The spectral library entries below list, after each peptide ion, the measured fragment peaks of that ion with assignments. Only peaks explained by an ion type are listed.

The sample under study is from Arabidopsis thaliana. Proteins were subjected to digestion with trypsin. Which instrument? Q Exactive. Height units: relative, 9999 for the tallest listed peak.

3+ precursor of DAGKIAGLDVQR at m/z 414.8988
peak 86.097 6843 <imm(L/I)>
peak 88.040 1806 <a_1>
peak 143.119 923 <GL-CO internal>
peak 159.077 8591 <a_2>
peak 171.114 242 <GL internal>
peak 175.120 1978 <y_1>
peak 186.124 3413 <GK internal>
peak 187.072 2253 <b_2>
peak 187.108 1620 <DV-CO internal>
peak 201.627 534 <y_3++>
peak 215.103 463 <DV internal>
peak 257.163 428 <AGK internal>
peak 286.152 1432 <y_2-NH3>
peak 299.208 1323 <GKI internal>
peak 303.178 4312 <y_2>
peak 370.247 1292 <AGKI internal>
peak 372.188 441 <b_4>
peak 402.248 5329 <y_3>
peak 467.260 827 <b_5-H2O>
peak 485.273 712 <b_5>
peak 499.262 245 <y_4-H2O>
peak 500.244 966 <y_4-NH3>
peak 517.275 9999 <y_4>
peak 528.815 831 <y_10++>
peak 556.311 522 <b_6>
peak 585.334 181 <a_7>
peak 595.320 734 <b_7-H2O>
peak 613.333 2775 <b_7>
peak 630.358 693 <y_5>
peak 687.381 3481 <y_6>
peak 758.417 4180 <y_7>
peak 841.444 430 <b_9>
peak 871.504 2772 <y_8>
Match confidence: high, 99%

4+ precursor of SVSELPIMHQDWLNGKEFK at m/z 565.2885
peak 159.092 483 <imm(W)>
peak 159.113 9999 <a_2>
peak 183.149 900 <LP-CO internal>
peak 187.108 1894 <b_2>
peak 189.087 2519 <SE-CO internal>
peak 211.144 873 <LP internal>
peak 217.082 5478 <SE internal>
peak 266.126 160 <HQ internal>
peak 269.106 391 <MH internal>
peak 274.141 208 <b_3>
peak 294.181 1011 <y_2>
peak 312.155 150 <SEL-H2O internal>
peak 330.166 456 <SEL internal>
peak 342.184 229 <PIM internal>
peak 405.214 372 <y_3-H2O>
peak 423.224 354 <y_3>
peak 429.207 149 <NGKE internal>
peak 479.245 382 <PIMH internal>
peak 512.191 197 <MHQD internal>
peak 581.628 837 <y_14+++>
peak 581.962 1135 <y_14+++ iso1>
peak 607.304 342 <PIMHQ internal>
peak 608.342 676 <y_5>
peak 619.325 185 <y_15+++>
peak 619.656 244 <y_15+++ iso1>
peak 701.350 721 <y_11++>
peak 701.849 743 <y_11++ iso1>
peak 705.363 245 <y_6-NH3>
peak 758.357 158 <y_12-NH3++>
peak 766.871 949 <y_12++>
peak 767.370 1100 <y_12++ iso1>
peak 823.414 548 <y_13++>
peak 835.470 548 <y_7>
peak 862.934 246 <y_14-H2O++>
peak 863.428 638 <y_14-NH3++>
peak 871.939 3530 <y_14++>
peak 872.439 4255 <y_14++ iso1>
peak 919.973 148 <y_15-NH3++>
peak 928.482 559 <y_15++>
peak 928.980 760 <y_15++ iso1>
peak 1247.605 244 <y_10-NH3>
peak 1264.634 565 <y_10>
peak 1401.696 414 <y_11>
peak 1532.738 182 <y_12>
peak 1533.735 236 <y_12 iso1>
Match confidence: high, 99%